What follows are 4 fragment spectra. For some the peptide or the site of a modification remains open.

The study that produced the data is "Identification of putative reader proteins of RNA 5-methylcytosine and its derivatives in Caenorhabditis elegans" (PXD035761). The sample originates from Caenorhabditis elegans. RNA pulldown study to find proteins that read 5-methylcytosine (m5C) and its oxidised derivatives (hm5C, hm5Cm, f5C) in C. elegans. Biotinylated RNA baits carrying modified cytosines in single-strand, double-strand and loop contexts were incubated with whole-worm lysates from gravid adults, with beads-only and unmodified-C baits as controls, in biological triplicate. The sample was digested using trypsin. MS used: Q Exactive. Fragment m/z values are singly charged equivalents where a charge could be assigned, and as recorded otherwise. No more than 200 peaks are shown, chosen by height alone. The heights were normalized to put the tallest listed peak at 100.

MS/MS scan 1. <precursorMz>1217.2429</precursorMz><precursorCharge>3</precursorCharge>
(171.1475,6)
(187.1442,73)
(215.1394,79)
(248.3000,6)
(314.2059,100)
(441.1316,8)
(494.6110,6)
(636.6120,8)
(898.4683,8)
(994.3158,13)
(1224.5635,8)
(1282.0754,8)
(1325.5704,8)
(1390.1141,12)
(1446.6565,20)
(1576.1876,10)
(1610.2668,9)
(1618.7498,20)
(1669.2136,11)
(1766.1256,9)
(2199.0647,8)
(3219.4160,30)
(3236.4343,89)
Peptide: TIVVSGNSLTNDAADQYESMEQFIHSHVADIEK via the M+1 peak
Est. probability: 35%
Not ruled out: TIVVSGNSLTN[+0.9840]DAADQYESMEQFIHSHVADIEK (confidence 20%)
Deamidation and a 13C precursor both add about 1 Da.
Fragment annotation (best match): {"187.1442": "a2", "215.1394": "b2", "314.2059": "b3", "898.4683": "y8", "1224.5635": "y21++", "1282.0754": "y22++", "1618.7498": "y29++", "3219.4160": "y29-NH3", "3236.4343": "y29"}

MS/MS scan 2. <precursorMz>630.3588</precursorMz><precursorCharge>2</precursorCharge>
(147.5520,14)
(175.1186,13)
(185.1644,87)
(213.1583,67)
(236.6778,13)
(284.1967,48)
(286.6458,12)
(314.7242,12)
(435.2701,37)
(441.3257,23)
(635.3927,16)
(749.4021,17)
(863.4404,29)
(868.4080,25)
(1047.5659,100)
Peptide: IVALNAQN[+0.9840]FLR
Est. probability: 95%
Mods: deamidation on N8; Precursor error: -0.3 ppm
Fragment annotation: {"175.1186": "y1", "185.1644": "a2", "213.1583": "b2", "284.1967": "b3", "435.2701": "y3", "749.4021": "y6", "863.4404": "y7", "1047.5659": "y9"}

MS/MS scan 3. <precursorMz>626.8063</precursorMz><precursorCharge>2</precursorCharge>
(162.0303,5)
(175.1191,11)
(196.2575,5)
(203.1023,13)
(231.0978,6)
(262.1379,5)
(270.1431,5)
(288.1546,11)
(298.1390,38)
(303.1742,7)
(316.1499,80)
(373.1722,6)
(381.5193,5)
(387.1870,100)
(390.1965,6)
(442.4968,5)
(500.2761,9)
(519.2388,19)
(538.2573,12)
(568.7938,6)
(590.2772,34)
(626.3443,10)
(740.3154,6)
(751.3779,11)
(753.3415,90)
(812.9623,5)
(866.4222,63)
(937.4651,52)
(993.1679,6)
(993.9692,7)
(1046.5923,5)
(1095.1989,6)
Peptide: [+27.9949]-TSVAIYAEQDK
Est. probability: 85%
Mods: formylation on the N-terminus; Precursor error: -0.2 ppm; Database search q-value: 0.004
Fragment annotation: {"262.1379": "y2", "288.1546": "a3", "298.1390": "b3-H2O", "316.1499": "b3", "373.1722": "y3-NH3", "387.1870": "b4", "390.1965": "y3", "500.2761": "b5", "519.2388": "y4", "590.2772": "y5", "753.3415": "y6", "866.4222": "y7", "937.4651": "y8"}

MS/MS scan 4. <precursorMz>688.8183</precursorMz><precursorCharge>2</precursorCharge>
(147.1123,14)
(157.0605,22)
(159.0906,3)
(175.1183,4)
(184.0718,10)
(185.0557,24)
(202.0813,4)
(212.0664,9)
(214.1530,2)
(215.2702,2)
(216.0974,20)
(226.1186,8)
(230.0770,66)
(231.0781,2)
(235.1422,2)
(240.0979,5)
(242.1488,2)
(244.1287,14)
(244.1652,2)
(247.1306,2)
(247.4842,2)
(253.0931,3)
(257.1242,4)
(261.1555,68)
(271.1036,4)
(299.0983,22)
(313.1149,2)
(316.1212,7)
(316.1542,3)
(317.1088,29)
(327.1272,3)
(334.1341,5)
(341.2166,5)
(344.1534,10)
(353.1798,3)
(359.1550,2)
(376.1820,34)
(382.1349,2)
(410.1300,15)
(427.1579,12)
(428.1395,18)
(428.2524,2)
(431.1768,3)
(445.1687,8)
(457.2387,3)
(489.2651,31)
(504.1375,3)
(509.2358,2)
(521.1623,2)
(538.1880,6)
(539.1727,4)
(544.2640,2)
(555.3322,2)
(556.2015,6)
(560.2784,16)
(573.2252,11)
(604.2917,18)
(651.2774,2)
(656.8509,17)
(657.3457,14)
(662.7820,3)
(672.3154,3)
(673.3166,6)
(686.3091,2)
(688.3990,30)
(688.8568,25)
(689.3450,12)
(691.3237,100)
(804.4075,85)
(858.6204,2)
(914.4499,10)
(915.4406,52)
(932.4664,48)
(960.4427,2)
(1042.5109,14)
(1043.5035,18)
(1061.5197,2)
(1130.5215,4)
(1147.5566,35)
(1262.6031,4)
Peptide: NN[+0.9840]SQQLSDLDNK
Est. probability: 70%
Not ruled out: N[+0.9840]NSQQLSDLDNK (confidence 30%)
The doubt is over which residue is modified.
Fragment annotation (best match): {"147.1123": "y1", "202.0813": "a2", "212.0664": "b2-H2O", "214.1530": "int QL-CO", "216.0974": "int SQ", "230.0770": "b2", "231.0781": "b2 isotope", "242.1488": "int QL", "244.1287": "y2-NH3", "257.1242": "int QQ", "261.1555": "y2", "299.0983": "b3-H2O", "317.1088": "b3", "344.1534": "int SQQ", "359.1550": "y3-NH3", "376.1820": "y3", "427.1579": "b4-H2O", "428.1395": "b4-NH3", "431.1768": "int SDLD", "445.1687": "b4", "457.2387": "int SQQL", "489.2651": "y4", "556.2015": "b5-NH3", "573.2252": "b5", "604.2917": "y5", "673.3166": "y6-H2O", "686.3091": "b6", "691.3237": "y6", "804.4075": "y7", "914.4499": "y8-H2O", "915.4406": "y8-NH3", "932.4664": "y8", "1042.5109": "y9-H2O", "1043.5035": "y9-NH3", "1130.5215": "y10-NH3", "1147.5566": "y10"}